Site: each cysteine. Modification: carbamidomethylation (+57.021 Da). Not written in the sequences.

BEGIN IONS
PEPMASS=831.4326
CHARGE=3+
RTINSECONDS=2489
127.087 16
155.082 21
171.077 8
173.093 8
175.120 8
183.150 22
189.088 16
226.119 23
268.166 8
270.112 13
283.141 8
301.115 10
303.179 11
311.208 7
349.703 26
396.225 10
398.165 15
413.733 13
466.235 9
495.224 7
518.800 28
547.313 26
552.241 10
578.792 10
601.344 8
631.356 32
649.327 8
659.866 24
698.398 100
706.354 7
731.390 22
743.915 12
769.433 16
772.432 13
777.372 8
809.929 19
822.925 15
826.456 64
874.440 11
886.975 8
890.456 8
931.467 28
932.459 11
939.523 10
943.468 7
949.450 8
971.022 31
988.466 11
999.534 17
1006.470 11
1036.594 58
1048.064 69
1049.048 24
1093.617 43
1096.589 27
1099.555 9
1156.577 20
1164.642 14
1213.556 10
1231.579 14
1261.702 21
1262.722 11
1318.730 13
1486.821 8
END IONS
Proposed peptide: GDAGPPGPAGATGPAGPAGPIGAPGP[Oxidation]KGAR
Conf.: tentative
Next best: GDAGPPGPAGATGPAGPAGPIGAP[Oxidation]GPKGAR (doubtful)
The doubt is over which residue is modified.
Measured neutral mass: 2491.276 Da
Labelled peaks under the best match:
m/z 698.40: y7
m/z 1048.06: y25²⁺
m/z 826.46: y9
m/z 1036.59: y11
m/z 1093.62: y12
m/z 631.36: y14²⁺
m/z 971.02: y23²⁺
m/z 518.80: y11²⁺
m/z 1096.59: y26²⁺
m/z 349.70: y7²⁺
m/z 547.31: y12²⁺
m/z 659.87: y15²⁺
m/z 226.12: internal AGP
m/z 155.08: internal GP
m/z 1261.70: y14
m/z 999.53: y24²⁺
m/z 127.09: internal GP-CO
m/z 769.43: y8
m/z 398.17: b5
m/z 1164.64: y13
m/z 1231.58: b16
m/z 413.73: y9²⁺
m/z 1318.73: y15
m/z 772.43: y18²⁺
m/z 743.92: y17²⁺
m/z 303.18: y3
m/z 1006.47: b13
m/z 552.24: b7
m/z 1213.56: b16-H2O
m/z 301.12: b4
m/z 396.23: internal PGP[Oxidation]K
m/z 171.08: internal GP[Oxidation]
m/z 268.17: internal GPI
m/z 175.12: y1
m/z 949.45: b12
m/z 886.98: y21²⁺
m/z 601.34: y6
m/z 283.14: internal GPAG
m/z 173.09: internal AT
m/z 1486.82: y17
m/z 495.22: b6

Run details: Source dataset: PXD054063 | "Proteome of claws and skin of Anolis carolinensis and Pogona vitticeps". The study's record names Anolis carolinensis and Pogona vitticeps. Recorded for this sample: material: back skin. Digested with trypsin. Fragmentation by HCD; spectra measured on Orbitrap Exploris 480.